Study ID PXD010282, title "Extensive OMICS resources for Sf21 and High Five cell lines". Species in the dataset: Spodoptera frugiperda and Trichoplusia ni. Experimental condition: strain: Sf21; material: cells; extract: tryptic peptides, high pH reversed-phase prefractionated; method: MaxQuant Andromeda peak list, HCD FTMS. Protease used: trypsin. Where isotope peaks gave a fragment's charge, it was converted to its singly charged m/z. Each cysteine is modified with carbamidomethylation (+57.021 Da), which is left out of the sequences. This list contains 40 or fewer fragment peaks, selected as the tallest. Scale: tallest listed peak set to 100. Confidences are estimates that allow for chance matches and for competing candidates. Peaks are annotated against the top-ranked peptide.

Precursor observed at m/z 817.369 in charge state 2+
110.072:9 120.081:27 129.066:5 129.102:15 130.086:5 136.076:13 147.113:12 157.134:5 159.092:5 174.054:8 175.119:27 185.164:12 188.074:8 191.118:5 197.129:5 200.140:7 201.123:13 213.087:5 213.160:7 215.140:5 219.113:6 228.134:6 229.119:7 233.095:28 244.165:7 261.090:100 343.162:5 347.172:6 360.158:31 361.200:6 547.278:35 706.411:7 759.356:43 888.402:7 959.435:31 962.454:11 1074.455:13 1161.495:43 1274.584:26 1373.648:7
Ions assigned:
| m/z | ion |
|---|---|
| 261.090 | b2 |
| 759.356 | y5 |
| 1161.495 | y9 |
| 547.278 | y3 |
| 360.158 | b3 |
| 959.435 | y7 |
| 233.095 | a2 |
| 175.119 | y1 |
| 1274.584 | y10 |
| 1074.455 | y8 |
| 201.123 | int. LS |
| 185.164 | int. VL-CO |
| 213.160 | int. VL |
| 888.402 | y6 |
| 229.119 | int. EV |
| 1373.648 | y11 |
| 361.200 | y2 |
| 159.092 | immonium W |
| 213.087 | int. PD |
Proposed peptide: MEVLSDAEPDWWR
Assignment confidence: near certain
Theoretical neutral mass: 1632.7242 Da
Share of listed intensity explained: 72%
Bond coverage: 10 of 12
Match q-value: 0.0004
Order not shown by the fragments: M1-E2, P9-D10